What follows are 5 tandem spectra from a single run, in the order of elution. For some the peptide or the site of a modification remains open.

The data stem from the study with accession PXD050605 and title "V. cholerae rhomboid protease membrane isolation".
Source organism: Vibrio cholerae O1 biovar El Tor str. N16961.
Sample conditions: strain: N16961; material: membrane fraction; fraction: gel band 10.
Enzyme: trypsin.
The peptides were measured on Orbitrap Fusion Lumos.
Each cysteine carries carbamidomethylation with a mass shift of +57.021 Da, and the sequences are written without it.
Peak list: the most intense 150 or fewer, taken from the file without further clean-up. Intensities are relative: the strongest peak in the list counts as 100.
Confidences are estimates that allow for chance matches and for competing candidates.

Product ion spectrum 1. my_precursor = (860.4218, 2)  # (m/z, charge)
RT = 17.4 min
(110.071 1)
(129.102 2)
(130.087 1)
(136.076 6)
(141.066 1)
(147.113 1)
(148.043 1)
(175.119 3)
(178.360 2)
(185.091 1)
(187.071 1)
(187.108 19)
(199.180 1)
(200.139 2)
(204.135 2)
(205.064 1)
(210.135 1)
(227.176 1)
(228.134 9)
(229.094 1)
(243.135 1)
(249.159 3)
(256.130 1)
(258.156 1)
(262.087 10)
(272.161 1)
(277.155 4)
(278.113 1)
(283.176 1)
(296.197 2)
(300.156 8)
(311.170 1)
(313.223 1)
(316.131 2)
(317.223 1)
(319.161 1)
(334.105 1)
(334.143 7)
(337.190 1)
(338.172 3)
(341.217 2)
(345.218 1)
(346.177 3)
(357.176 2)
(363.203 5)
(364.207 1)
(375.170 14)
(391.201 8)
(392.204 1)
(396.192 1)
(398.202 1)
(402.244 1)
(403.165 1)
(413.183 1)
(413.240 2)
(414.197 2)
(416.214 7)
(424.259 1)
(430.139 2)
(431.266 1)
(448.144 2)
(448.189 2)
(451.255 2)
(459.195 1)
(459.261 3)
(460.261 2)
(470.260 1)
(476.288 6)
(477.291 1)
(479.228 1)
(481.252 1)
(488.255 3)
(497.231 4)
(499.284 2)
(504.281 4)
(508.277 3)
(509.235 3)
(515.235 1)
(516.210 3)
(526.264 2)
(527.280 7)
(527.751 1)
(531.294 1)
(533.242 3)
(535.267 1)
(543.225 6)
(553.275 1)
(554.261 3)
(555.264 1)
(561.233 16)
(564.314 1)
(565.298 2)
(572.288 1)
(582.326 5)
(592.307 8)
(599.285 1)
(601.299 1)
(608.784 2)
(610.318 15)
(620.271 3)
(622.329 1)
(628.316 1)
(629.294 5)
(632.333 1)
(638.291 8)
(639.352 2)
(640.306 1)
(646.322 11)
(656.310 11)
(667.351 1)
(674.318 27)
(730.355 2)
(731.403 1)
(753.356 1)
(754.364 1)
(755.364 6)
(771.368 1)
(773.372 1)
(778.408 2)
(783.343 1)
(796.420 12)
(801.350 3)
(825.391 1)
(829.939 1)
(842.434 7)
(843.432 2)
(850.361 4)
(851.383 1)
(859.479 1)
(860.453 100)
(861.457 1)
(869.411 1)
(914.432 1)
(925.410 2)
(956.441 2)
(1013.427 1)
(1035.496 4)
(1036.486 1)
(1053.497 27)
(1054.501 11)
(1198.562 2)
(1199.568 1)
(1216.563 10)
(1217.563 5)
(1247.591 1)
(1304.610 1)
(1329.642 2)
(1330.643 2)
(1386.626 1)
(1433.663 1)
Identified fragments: {"147.113": "y1 +K", "204.135": "y2 +G", "319.161": "y3 +N(deam)", "416.214": "y4 +P", "553.275": "y5 +H", "640.306": "y6 +S", "869.411": "y8 +TQ", "956.441": "y9 +S", "1053.497": "y10 +P", "1216.563": "y11 +Y", "608.784": "y11++", "1329.642": "y12 +L", "228.134": "b3 +GGI", "391.201": "b4 +Y", "504.281": "b5 +L", "667.351": "b6 +Y", "129.102": "y1-H2O", "130.087": "y1-NH3", "187.108": "y2-NH3", "398.202": "y4-H2O", "200.139": "a3", "363.203": "a4", "476.288": "a5", "639.352": "a6", "414.197": "PSTQ internal", "638.291": "PSTQSH internal", "110.071": "imm. H", "136.076": "imm. Y", "364.207": "a4 M+1", "392.204": "b4 M+1", "477.291": "a5 M+1", "1054.501": "y10 M+1", "1217.563": "y11 M+1", "1330.643": "y12 M+1"}
Peptide candidates:
1. GGIYLYPSTQSHPN(deam)GK	0.95
Formula: C77H114N20O25 | Monoisotopic mass: 1718.8264 Da | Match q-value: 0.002 | From protein: Fructose-1,6-bisphosphatase class 1 (fbp, Q9KP35)

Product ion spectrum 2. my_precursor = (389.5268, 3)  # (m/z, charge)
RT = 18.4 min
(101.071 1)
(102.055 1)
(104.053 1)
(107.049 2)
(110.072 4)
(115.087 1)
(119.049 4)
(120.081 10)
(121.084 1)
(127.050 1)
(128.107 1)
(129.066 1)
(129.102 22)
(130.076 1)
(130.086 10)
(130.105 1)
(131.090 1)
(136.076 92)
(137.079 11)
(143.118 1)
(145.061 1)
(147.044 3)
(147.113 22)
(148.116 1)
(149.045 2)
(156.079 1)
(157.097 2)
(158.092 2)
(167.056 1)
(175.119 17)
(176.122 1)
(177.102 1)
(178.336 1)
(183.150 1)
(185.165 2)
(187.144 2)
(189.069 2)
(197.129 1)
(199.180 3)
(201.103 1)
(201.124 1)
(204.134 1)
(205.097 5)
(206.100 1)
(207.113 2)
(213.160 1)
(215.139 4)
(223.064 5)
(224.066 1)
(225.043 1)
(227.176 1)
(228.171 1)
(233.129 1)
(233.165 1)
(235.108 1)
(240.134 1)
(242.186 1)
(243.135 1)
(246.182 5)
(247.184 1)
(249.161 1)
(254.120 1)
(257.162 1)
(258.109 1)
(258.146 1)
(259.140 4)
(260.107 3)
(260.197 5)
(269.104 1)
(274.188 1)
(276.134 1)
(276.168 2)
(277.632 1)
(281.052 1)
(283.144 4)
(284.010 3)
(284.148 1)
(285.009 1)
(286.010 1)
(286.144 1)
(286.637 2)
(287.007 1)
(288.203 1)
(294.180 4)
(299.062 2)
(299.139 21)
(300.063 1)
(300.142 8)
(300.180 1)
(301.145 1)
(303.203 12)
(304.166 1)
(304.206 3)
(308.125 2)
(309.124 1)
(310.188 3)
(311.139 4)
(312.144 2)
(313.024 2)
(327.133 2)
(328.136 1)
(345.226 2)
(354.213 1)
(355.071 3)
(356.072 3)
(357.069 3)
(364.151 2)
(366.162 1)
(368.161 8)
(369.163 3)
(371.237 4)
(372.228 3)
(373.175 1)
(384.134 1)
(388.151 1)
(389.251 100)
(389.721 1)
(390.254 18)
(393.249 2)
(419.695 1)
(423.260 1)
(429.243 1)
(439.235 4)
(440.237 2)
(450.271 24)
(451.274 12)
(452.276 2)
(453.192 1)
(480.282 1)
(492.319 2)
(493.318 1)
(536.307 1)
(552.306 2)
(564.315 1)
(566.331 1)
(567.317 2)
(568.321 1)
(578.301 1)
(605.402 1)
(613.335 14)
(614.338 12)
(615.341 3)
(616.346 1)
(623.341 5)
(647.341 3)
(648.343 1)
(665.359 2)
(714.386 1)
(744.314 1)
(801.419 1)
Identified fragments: {"147.113": "y1 +K", "260.197": "y2 +L", "423.260": "y3 +Y", "480.282": "y4 +G", "567.317": "y5 +S", "714.386": "y6 +F", "801.419": "y7 +S", "366.162": "b3 +PMH", "453.192": "b4 +S", "744.314": "b7 +FSG", "129.102": "y1-H2O", "130.086": "y1-NH3", "242.186": "y2-H2O", "201.103": "a2", "308.125": "SGY internal", "104.053": "imm. M", "110.072": "imm. H", "120.081": "imm. F", "136.076": "imm. Y", "121.084": "imm. F M+1", "130.105": "y1-H2O M+1", "131.090": "y1-NH3 M+1", "137.079": "imm. Y M+1", "148.116": "y1 M+1", "568.321": "y5 M+1"}
Peptide candidates:
1. PMHSFSGYLK	0.65

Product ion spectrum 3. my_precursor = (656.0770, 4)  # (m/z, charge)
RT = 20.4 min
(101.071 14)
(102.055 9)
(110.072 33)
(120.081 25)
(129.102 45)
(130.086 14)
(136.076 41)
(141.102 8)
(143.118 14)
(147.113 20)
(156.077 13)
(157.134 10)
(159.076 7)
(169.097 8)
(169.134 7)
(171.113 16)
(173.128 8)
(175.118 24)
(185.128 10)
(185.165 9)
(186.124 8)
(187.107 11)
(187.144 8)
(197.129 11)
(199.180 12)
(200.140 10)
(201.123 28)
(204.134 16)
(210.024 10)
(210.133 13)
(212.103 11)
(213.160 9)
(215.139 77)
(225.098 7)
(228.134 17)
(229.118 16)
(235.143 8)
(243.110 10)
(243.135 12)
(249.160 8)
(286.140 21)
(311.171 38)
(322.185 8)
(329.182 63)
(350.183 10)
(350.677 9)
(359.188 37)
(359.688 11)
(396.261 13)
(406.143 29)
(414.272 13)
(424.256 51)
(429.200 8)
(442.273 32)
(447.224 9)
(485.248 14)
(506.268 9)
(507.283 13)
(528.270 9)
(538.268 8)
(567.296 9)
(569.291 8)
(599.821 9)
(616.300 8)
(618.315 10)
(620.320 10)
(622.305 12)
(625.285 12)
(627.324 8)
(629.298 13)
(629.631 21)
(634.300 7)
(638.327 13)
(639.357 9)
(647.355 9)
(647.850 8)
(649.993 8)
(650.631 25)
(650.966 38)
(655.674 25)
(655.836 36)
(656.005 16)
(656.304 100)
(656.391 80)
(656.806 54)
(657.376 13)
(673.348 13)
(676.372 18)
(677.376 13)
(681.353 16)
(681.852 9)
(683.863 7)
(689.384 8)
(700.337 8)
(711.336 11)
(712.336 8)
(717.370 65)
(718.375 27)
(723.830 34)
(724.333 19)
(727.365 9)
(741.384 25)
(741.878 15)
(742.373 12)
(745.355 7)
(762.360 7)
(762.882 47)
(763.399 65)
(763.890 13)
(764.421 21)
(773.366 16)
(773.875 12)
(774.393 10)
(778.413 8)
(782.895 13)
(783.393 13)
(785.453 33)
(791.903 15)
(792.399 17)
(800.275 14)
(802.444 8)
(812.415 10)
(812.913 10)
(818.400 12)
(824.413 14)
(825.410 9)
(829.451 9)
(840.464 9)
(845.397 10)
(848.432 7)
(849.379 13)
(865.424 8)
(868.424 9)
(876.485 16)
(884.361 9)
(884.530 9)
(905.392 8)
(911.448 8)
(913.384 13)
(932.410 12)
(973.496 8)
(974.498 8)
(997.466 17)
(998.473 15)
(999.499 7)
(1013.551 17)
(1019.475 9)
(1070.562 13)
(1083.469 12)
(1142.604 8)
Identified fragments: {"175.118": "y1 +R", "676.372": "y6", "763.399": "y7 +S", "876.485": "y8 +I", "1013.551": "y9 +H", "507.283": "y9++", "1070.562": "y10 +G", "599.821": "y11++ +Q", "681.353": "y12++ +Y", "762.882": "y13++ +Y", "812.415": "y14++ +V", "169.097": "b2 +AP", "884.361": "b9", "997.466": "b10 +L", "700.337": "b20+++", "141.102": "a2", "101.071": "imm. Q", "102.055": "imm. E", "110.072": "imm. H", "136.076": "imm. Y", "677.376": "y6 M+1", "681.852": "y12++ M+1", "812.913": "y14++ M+1", "998.473": "b10 M+1"}
Peptide candidates:
1. APNEKDGGDLVYYQGHISPGIYAR with an M+1 precursor	0.99
Formula: C117H174N32O37 | Monoisotopic mass: 2619.2718 Da | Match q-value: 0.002 | From protein: Pyruvate dehydrogenase E1 component (VC_2414, Q9KPF4)

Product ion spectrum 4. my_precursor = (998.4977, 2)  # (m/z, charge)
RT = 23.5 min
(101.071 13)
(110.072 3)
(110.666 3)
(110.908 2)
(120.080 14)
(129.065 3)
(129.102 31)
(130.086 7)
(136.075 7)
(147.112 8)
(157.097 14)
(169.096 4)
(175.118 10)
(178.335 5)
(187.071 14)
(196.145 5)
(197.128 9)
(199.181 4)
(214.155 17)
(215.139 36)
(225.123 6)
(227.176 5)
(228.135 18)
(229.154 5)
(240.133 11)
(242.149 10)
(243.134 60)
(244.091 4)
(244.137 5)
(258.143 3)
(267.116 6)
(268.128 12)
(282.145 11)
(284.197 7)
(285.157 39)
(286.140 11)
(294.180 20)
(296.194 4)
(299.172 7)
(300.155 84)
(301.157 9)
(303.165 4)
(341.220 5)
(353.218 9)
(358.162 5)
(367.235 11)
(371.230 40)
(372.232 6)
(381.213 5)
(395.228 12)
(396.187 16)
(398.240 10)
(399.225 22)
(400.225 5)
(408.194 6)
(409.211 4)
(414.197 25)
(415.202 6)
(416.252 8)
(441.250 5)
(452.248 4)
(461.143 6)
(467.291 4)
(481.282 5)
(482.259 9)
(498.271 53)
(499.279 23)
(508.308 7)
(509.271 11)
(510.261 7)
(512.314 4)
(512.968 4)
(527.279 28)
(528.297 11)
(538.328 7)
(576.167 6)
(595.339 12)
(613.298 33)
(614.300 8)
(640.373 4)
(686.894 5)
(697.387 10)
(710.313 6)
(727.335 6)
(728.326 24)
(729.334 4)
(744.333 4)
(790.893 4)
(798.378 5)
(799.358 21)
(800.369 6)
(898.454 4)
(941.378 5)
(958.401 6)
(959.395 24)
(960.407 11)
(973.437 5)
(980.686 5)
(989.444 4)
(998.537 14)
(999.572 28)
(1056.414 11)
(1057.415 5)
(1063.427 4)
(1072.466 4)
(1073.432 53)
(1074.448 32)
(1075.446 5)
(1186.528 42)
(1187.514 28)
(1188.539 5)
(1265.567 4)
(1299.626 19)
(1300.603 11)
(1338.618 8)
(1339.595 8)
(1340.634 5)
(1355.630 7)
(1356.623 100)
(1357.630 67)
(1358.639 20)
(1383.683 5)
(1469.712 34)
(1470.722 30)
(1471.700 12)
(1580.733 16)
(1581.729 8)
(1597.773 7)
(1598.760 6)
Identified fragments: {"147.112": "y1 +K", "294.180": "y2 +F", "441.250": "y3 +F", "498.271": "y4 +G", "613.298": "y5 +N(deam)", "728.326": "y6 +D", "799.358": "y7 +A", "959.395": "y8 +C", "1073.432": "y9 +N", "1186.528": "y10 +I", "1299.626": "y11 +L", "1356.623": "y12 +G", "1469.712": "y13 +I", "1597.773": "y14 +Q", "243.134": "b2 +IE", "300.155": "b3 +G", "399.225": "b4 +V", "527.279": "b5 +Q", "640.373": "b6 +I", "697.387": "b7 +G", "1383.683": "b13", "129.102": "y1-H2O", "130.086": "y1-NH3", "710.313": "y6-H2O", "941.378": "y8-H2O", "1056.414": "y9-NH3", "1338.618": "y12-H2O", "1339.595": "y12-NH3", "1580.733": "y14-NH3", "225.123": "b2-H2O", "282.145": "b3-H2O", "381.213": "b4-H2O", "509.271": "b5-H2O", "510.261": "b5-NH3", "215.139": "a2", "371.230": "a4", "157.097": "GV internal", "187.071": "EG internal", "199.181": "LI-CO internal", "214.155": "QI-CO internal", "227.176": "LI internal", "228.135": "VQ internal", "242.149": "QI internal", "268.128": "EGV-H2O internal", "284.197": "IGL internal", "285.157": "GVQ internal", "286.140": "EGV internal", "299.172": "QIG internal", "341.220": "VQI internal", "398.240": "GVQI internal", "414.197": "EGVQ internal", "461.143": "NCAD internal", "101.071": "imm. Q", "120.080": "imm. F", "244.137": "b2 M+1", "301.157": "b3 M+1", "372.232": "a4 M+1", "400.225": "b4 M+1", "415.202": "EGVQ internal M+1", "499.279": "y4 M+1", "614.300": "y5 M+1", "729.334": "y6 M+1", "960.407": "y8 M+1", "1057.415": "y9-NH3 M+1", "1357.630": "y12 M+1", "1358.639": "y12 M+2", "1470.722": "y13 M+1", "1581.729": "y14-NH3 M+1"}
Peptide candidates:
1. IEGVQIGLINCADN(deam)GFFK	0.50
2. IEGVQIGLLNCADN(deam)GFFK	0.50
Leucine and isoleucine cannot be told apart here.

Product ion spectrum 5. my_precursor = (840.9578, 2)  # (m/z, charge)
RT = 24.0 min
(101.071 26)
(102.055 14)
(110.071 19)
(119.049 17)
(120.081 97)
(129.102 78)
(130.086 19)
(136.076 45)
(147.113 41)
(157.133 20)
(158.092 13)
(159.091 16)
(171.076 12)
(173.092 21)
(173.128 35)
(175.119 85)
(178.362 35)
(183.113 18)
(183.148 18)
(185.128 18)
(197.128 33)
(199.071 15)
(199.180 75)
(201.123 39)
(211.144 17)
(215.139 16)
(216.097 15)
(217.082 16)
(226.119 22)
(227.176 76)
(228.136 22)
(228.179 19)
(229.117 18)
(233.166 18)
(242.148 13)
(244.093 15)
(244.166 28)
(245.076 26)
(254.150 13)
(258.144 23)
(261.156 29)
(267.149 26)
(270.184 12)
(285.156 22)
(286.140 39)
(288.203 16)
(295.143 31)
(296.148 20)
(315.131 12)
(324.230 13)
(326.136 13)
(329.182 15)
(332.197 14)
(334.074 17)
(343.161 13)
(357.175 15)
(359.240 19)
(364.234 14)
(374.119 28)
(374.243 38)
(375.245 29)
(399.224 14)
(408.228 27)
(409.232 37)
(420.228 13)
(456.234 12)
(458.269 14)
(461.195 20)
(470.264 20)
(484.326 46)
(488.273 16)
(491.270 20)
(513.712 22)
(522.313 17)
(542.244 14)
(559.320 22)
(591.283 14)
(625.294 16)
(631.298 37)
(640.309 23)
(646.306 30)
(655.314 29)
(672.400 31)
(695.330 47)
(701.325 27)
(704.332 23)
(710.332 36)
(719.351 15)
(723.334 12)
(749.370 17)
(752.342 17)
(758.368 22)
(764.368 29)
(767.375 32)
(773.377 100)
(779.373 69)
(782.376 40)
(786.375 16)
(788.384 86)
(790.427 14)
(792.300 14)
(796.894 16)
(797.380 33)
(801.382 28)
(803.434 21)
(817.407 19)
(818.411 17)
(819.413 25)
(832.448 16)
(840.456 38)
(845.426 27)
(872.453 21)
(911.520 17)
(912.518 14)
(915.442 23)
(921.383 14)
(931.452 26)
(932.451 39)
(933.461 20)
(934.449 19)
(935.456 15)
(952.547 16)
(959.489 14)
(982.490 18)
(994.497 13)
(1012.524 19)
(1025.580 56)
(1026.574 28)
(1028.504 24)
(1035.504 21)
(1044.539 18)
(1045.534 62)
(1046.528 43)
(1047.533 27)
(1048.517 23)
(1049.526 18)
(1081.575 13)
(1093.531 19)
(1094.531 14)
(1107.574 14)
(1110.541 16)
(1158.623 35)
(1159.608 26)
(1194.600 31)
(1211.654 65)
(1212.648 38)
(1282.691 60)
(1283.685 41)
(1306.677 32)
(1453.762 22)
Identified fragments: {"175.119": "y1 +R", "484.326": "y4 +PLV", "1025.580": "y9", "1211.654": "y10 +W", "1282.691": "y11 +A", "286.140": "b3 +N(deam)GL", "399.224": "b4 +I", "470.264": "b5 +A", "158.092": "y1-NH3", "258.144": "a3", "832.448": "parent-NH3++", "102.055": "imm. E", "159.091": "imm. W", "1212.648": "y10 M+1", "1283.685": "y11 M+1"}
Peptide candidates:
1. N(deam)GLIAWNEANLPLVR	0.85
Formula: C76H121N21O22 | Monoisotopic mass: 1679.8995 Da | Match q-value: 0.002 | From protein: Rhodanese domain-containing protein (VC_2654, Q9KNS7)